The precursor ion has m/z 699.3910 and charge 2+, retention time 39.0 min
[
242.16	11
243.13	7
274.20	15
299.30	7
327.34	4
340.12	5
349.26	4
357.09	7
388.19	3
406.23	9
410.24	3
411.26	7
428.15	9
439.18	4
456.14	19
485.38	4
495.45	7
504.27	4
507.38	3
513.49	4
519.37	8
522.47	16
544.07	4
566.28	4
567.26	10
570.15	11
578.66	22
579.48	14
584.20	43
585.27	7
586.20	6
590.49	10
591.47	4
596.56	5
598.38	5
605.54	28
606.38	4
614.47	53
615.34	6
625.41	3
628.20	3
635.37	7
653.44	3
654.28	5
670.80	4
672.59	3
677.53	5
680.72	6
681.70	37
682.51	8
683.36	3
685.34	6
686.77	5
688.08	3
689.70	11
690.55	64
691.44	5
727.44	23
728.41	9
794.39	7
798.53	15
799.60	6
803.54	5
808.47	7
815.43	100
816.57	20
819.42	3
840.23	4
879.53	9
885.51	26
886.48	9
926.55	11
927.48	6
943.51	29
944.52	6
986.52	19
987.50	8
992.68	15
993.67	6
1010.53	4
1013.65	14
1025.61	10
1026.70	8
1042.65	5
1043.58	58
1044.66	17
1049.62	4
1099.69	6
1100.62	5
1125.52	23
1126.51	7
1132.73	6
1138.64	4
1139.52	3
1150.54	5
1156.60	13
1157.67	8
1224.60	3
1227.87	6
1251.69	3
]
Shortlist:
  GIALGTSAHALGTTK, firm, 99%
Cleavages seen: 12 of 14; Measured neutral mass: 1396.767 Da; Residues whose order the peaks leave open: G1-I2
Fragment assignments: [(242.16, "b3"), (327.34, "a4"), (349.26, "y3"), (406.23, "y4"), (485.38, "a6"), (519.37, "y5"), (522.47, "y11(2+)"), (590.49, "y6"), (591.47, "y6 iso1"), (605.54, "y13-H2O(2+)"), (614.47, "y13(2+)"), (653.44, "b8-H2O"), (690.55, "parent-H2O(2+)"), (727.44, "y7"), (728.41, "y7 iso1"), (798.53, "y8"), (799.60, "y8 iso1"), (808.47, "b9"), (879.53, "b10"), (885.51, "y9"), (886.48, "y9 iso1"), (986.52, "y10"), (987.50, "y10 iso1"), (992.68, "b11"), (993.67, "b11 iso1"), (1025.61, "y11-H2O"), (1043.58, "y11"), (1044.66, "y11 iso1"), (1049.62, "b12"), (1132.73, "b13-H2O"), (1138.64, "y12-H2O"), (1139.52, "y12-H2O iso1"), (1156.60, "y12"), (1157.67, "y12 iso1"), (1251.69, "b14")]

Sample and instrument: Taxonomy: Clostridioides difficile 050-P50-2011. Cells lysed by sonication in urea/thiourea/CHAPS buffer, acetone precipitation, SDS-PAGE with lanes cut into 10 slices, in-gel trypsin digestion; nanoLC (self-packed C18, 80 min acetic acid/acetonitrile gradient) on an Orbitrap Elite. Experimental condition: material: cells (cytoplasmic proteome); genotype: wild type; treatment: high iron; dose: 15 µM iron; time: exponential growth phase; medium: Clostridium difficile minimal medium (CDMM). Enzyme used for proteolysis: trypsin. Acquisition details: instrument LTQ Orbitrap Elite, fragmentation CID. Low-resolution MS/MS; allow 0.5 m/z on fragment masses.